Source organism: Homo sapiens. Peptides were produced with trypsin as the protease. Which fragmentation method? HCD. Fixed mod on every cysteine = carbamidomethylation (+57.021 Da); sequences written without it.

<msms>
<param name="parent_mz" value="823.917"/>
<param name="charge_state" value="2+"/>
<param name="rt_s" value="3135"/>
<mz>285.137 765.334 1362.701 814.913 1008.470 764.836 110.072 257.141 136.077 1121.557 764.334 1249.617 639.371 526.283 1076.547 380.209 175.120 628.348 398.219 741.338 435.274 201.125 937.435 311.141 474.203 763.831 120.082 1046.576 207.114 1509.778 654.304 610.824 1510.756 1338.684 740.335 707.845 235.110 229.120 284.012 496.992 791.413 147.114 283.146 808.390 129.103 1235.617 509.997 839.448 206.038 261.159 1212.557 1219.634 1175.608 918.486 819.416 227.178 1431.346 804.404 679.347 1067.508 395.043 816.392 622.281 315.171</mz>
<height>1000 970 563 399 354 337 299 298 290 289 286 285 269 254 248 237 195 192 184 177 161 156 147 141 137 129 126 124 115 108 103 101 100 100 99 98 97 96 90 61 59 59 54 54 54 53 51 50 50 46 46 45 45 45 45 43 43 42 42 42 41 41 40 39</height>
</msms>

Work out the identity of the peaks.
285.137: b2
1362.701: y11
814.913: parent-H2O++
1008.470: y8
110.072: imm. H
257.141: a2
1121.557: y9
1249.617: y10
639.371: b5
526.283: b4
380.209: b3-H2O
175.120: y1
398.219: b3
435.274: y3
937.435: y7
120.082: imm. F
1509.778: y12
808.390: y6
839.448: b7
1212.557: b10
679.347: y5

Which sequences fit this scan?
1. HFLQIAEEEDFLR	secure

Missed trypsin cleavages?
None were missed.